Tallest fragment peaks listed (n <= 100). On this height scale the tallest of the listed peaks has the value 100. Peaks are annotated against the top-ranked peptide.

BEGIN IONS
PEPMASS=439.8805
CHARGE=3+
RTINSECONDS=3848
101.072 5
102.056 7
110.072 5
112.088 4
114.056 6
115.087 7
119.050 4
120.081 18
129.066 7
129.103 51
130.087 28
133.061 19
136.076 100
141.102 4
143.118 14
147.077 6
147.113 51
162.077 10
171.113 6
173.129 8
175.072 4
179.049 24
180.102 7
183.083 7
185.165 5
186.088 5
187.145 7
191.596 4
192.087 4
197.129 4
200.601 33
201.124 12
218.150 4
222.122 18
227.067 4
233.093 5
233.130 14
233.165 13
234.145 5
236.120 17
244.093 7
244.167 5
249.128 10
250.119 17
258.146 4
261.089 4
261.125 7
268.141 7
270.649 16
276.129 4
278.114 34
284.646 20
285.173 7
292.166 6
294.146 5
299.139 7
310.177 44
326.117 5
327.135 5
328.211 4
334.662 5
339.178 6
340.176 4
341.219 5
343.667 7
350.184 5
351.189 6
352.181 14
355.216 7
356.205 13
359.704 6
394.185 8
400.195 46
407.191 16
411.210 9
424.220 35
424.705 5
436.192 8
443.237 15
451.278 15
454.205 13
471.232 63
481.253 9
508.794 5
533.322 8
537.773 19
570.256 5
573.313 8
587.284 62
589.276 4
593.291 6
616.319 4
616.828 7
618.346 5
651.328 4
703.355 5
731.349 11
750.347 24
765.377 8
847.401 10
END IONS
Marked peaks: 147.113: y1 +K, 310.177: y2 +Y, 424.220: y3 +N, 587.284: y4 +Y, 294.146: y4^2, 750.347: y5 +Y, 847.401: y6 +P, 537.773: y8^2 +RA, 244.093: b2 +DQ, 400.195: b3 +R, 200.601: b3^2, 471.232: b4 +A, 236.120: b4^2, 284.646: b5^2 +P, 731.349: b6 +Y, 129.103: y1-H2O, 130.087: y1-NH3, 292.166: y2-H2O, 147.077: y2-NH3^2, 407.191: y3-NH3, 570.256: y4-NH3, 593.291: y9-NH3^2, 227.067: b2-NH3, 191.596: b3-H2O^2, 192.087: b3-NH3^2, 454.205: b4-NH3, 276.129: b5-NH3^2, 443.237: a4, 703.355: a6, 233.130: internal PY-CO, 250.119: internal YN-CO, 261.125: internal PY, 278.114: internal YN, 299.139: internal YY-CO, 327.135: internal YY, 356.205: internal QRA, 101.072: imm Q, 112.088: imm R-NH3, 136.076: imm Y
Top candidate: DQRAPYYNYK
Posterior probability: 99%
PTMs: none; Chemical formula: C60H84N16O18; Monoisotopic mass: 1316.6149 Da; Mass error: +3.6 ppm; Matched intensity: 64%; Backbone bonds with an ion: 8 of 9; From protein: Di-N-acetylchitobiase (CTBS, Q01459); Position in protein: 310-319; Observed mass: 1316.620 Da

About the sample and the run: This sample is of Homo sapiens origin. Experimental condition: material: colorectal tissue, microdissected cells (FFPE); clinical group: normal mucosa. The proteins had been digested by trypsin. The spectra were recorded with HCD fragmentation.